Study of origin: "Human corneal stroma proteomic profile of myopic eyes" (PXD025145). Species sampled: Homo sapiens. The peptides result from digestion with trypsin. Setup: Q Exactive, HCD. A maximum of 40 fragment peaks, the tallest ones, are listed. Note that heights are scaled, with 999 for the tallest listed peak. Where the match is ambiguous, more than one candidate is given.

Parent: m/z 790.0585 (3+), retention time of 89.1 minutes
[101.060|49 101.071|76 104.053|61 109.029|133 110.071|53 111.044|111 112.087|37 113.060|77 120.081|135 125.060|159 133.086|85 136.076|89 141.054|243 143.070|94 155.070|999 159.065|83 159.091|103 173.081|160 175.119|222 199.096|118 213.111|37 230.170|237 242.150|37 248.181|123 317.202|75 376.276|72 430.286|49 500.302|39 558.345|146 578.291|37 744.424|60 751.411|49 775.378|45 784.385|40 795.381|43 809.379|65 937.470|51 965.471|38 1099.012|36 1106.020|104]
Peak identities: 175.12 y1 +R; 751.41 y6; 317.20 b1 +[TMT6plex]-S; 430.29 b2 +L; 558.35 b3 +Q; 744.42 b4 +W; 784.39 precursor-17(3+); 101.07 imm. Q; 104.05 imm. M; 112.09 imm. R-17; 120.08 imm. F; 136.08 imm. Y; 159.09 imm. W; 230.17 tag ion
ID: [TMT6plex]-SLQWMAGGTFTGEALQYTR with a sodium ion in place of a proton (+21.982 Da); the site is not settled (40%)
Observed mass: 2367.154 Da